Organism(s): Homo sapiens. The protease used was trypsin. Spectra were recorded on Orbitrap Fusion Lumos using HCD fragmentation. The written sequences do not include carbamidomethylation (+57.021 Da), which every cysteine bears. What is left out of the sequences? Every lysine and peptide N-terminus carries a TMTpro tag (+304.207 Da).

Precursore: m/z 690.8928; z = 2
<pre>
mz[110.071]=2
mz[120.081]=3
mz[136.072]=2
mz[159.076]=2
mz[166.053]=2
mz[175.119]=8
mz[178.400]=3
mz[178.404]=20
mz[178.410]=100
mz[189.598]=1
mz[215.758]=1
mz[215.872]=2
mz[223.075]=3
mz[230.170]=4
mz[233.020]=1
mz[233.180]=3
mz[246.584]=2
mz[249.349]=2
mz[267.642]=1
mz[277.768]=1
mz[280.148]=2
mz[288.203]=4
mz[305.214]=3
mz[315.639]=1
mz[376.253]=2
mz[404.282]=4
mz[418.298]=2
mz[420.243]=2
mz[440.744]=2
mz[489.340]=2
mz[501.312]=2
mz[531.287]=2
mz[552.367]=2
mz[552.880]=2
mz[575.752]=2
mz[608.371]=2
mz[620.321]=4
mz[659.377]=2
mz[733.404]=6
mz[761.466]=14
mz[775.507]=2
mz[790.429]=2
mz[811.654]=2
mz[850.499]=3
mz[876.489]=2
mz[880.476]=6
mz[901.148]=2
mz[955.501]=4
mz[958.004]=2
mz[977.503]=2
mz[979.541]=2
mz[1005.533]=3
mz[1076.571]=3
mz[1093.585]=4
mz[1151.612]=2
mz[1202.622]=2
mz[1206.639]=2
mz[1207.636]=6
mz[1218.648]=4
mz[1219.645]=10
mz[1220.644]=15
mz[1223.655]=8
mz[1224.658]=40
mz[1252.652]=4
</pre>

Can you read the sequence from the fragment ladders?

Converting the precursor at m/z 690.8928 (2+) to neutral mass gives 1379.771 Da.

From the C-terminus, the y series, with water plus one proton (19.018) as its origin:
y1 175.119: +156.101 = R
y2 288.203: +113.084 = L/I
y4 501.312: +213.109 = a gap consistent with G + R, or N + V
y6 761.466: +260.154 = a gap consistent with F + L/I
y7 876.489: +115.023 = D
y8 1005.533: +129.044 = E
Delta (MH+ - last y): 375.25 = A with the terminal +304.21

From the N-terminus, the b series, with one proton (1.007) as its origin:
b1 376.253: +375.246 = A with the terminal +304.21
b3 620.321: +244.068 = a gap consistent with D + E
b4 733.404: +113.083 = L/I
b5 880.476: +147.072 = F
b6 979.541: +99.065 = V
b7 1093.585: +114.044 = N
MH+ - H2O - last b ion: 269.18 = a gap consistent with L/I + R

The matching sequence is AEDLFVNIR, which has a calculated mass of 1379.773 Da. Telling L from I takes more than these masses.

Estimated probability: 0.99
Fragment ions: 761.47 y6, 175.12 y1, 733.40 b4, 880.48 b5, 620.32 b3, 1093.59 b7, 288.20 y2, 305.21 intact tag, 120.08 imm. F, 1005.53 y8, 979.54 b6, 876.49 y7, 376.25 b1, 501.31 y4